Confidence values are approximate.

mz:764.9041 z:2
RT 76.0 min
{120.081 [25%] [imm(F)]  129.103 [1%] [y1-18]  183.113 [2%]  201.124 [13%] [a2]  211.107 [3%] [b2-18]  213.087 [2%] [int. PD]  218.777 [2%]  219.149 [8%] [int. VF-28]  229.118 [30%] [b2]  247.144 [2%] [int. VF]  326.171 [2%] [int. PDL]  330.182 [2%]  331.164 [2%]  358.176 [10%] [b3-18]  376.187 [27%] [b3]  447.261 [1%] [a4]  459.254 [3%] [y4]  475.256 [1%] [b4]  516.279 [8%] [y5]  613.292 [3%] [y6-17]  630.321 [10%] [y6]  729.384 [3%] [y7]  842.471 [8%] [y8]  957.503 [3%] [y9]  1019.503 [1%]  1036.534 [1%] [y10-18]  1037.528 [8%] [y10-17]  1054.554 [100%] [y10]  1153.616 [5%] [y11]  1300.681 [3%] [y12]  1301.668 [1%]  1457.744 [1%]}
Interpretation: EVFVPDLVNGPTNK
Posterior probability: 0.99
Also possible: none
Mods: none; Elemental formula: C69H109N17O22; Theoretical neutral mass: 1527.7933 Da; Error: +0.2 ppm; Share of listed intensity explained: 96%; Cleavages seen: 9 of 13; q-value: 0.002; Protein match: Exonuclease 1 (EXO1, Q9UQ84); Protein positions: 457-470; Taxon: Homo sapiens

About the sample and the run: The sample is from Homo sapiens. Sample details: extract: MHC class I immunoprecipitated peptides. Protease digestion: not performed. Which instrument? orbitrap.